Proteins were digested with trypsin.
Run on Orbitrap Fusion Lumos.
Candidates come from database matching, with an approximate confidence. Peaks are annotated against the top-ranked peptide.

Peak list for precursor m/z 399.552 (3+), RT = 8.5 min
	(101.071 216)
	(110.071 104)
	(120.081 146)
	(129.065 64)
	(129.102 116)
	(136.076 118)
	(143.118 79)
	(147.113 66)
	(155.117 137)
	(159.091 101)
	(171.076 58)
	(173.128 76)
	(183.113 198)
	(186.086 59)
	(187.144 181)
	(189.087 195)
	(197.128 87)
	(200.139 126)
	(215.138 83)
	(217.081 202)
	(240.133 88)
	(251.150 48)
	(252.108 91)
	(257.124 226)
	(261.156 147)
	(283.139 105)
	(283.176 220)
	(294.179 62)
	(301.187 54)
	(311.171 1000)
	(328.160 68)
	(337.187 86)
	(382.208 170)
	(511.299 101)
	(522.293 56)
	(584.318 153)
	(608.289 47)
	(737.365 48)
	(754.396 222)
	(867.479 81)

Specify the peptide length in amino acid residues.
10 residues.

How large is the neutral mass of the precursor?
1195.634 Da, found by subtracting 1.00728 from the m/z and multiplying the difference by 3.

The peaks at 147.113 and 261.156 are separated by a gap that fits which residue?
Measured gap 114.043 versus residue mass 114.043: a match to asparagine (N).

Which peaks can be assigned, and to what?
imm. H = 110.07; y1-H2O = 129.10; y1 = 147.11; imm. W = 159.09; a2 = 173.13; b2-H2O = 183.11; y2 = 261.16; y4 = 511.30; y6 = 754.40; y7 = 867.48

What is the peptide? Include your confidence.
LSELGWLHNK (confidence 99%)